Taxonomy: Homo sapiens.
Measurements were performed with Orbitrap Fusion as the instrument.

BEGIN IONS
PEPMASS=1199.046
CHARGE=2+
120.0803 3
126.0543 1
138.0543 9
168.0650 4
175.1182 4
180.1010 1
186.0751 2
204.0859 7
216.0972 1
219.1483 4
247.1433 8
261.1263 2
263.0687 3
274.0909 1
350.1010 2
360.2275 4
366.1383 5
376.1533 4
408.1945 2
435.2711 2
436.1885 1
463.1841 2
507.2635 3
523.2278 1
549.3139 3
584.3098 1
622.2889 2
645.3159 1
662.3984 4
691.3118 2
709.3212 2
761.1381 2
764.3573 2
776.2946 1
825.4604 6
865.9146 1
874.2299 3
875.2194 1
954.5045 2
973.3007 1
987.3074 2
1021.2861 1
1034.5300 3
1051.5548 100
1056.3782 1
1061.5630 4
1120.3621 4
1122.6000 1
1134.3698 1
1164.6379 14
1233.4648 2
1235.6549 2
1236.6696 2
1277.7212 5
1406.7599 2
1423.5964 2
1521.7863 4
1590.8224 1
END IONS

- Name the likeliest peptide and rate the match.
  1. VFIMDS[+79.9663]CDELIPEYLNFIR	0.99

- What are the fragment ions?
  1051.5548 y8; 1164.6379 y9; 247.1433 b2; 825.4604 y6; 1277.7212 y10; 662.3984 y5; 219.1483 a2; 1521.7863 y12; 175.1182 y1; 1120.3621 b9; 360.2275 b3; 549.3139 y4; 1034.5300 y8-NH3; 120.0803 Imm-F; 1406.7599 y11; 954.5045 y7; 764.3573 internal-PEYLNF; 1233.4648 b10; 435.2711 y3

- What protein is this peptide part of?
  Heat shock protein HSP 90-beta (HSP90AB1, P08238), residues 360 to 378.